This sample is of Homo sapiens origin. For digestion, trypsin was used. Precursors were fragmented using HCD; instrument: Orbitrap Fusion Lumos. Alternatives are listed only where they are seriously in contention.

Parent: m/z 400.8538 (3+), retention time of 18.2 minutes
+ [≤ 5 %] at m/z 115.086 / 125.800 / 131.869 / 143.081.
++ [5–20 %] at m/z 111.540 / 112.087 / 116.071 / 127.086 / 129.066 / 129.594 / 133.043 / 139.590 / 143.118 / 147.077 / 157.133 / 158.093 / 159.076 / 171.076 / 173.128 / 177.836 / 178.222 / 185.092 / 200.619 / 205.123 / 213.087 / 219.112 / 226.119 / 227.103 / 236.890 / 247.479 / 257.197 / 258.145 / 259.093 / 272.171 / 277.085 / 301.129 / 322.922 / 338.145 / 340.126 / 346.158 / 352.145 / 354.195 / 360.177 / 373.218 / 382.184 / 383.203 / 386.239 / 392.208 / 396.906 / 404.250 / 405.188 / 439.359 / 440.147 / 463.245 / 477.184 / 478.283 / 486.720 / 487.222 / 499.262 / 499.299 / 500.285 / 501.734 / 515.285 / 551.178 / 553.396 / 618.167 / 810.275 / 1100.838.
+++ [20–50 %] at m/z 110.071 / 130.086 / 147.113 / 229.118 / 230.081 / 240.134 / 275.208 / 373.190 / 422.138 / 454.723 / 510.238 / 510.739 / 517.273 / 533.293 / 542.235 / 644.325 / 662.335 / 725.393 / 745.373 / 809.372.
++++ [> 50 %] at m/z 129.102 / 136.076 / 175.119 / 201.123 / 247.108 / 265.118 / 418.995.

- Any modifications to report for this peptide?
  Yes, record oxidation on M4.

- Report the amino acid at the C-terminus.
  Lysine (K).

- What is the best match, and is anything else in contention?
  VEYM[Oxidation]EEEKK
Probability: 0.99

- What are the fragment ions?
  147.11 = y1 | 275.21 = y2 | 404.25 = y3 | 533.29 = y4 | 662.34 = y5 | 809.37 = y6 | 405.19 = y6 2+ | 486.72 = y7 2+ | 229.12 = b2 | 129.10 = y1-H2O | 130.09 = y1-NH3 | 257.20 = y2-H2O | 129.59 = y2-NH3 2+ | 386.24 = y3-H2O | 515.29 = y4-H2O | 258.15 = y4-H2O 2+ | 644.33 = y5-H2O | 745.37 = y6-CH4SO | 373.19 = y6-CH4SO 2+ | 454.72 = y7-CH4SO 2+ | 542.24 = y8-H2O 2+ | 201.12 = a2 | 422.14 = internal-EYM[Oxidation]-H2O | 440.15 = internal-EYM[Oxidation] | 136.08 = imm. Y

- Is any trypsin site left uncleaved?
  1, located after K8.